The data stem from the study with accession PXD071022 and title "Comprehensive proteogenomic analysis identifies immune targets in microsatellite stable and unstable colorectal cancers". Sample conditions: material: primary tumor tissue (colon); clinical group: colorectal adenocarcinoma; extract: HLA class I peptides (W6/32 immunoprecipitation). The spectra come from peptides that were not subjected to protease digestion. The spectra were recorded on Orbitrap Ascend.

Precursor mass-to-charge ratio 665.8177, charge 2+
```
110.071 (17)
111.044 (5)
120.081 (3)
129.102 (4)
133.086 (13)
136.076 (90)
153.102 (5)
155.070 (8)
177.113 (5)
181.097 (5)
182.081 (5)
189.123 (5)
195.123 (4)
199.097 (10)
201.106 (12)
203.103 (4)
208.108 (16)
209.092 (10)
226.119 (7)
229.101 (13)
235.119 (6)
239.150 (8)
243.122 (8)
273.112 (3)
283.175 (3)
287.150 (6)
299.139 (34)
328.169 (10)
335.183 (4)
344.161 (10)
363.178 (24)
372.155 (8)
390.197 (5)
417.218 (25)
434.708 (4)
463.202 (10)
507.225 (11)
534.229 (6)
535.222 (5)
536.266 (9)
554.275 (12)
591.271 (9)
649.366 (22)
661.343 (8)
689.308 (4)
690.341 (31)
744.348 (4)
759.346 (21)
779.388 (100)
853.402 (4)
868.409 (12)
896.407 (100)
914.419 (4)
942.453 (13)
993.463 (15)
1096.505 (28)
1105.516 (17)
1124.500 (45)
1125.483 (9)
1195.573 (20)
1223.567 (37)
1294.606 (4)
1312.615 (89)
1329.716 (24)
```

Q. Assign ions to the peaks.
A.
110.071  immonium H
136.076  immonium Y
189.123  y2
201.106  int. PM-CO
208.108  b2-H2O
209.092  b2-NH3
226.119  b2
229.101  int. PM
235.119  int. HP
328.169  int. PMV
363.178  int. PQH
372.155  b3-NH3
390.197  y7(2+)
417.218  y4
535.222  b4-NH3
554.275  y5
591.271  int. PQHPM
690.341  int. PQHPMV
759.346  b6-H2O
779.388  y7
896.407  b7-H2O
914.419  b7
942.453  y8
993.463  b8-H2O
1105.516  y9
1124.500  b9-H2O
1125.483  b9-NH3
1223.567  b10-H2O

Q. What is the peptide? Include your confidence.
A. QPYYPQHPMVA, probability 99%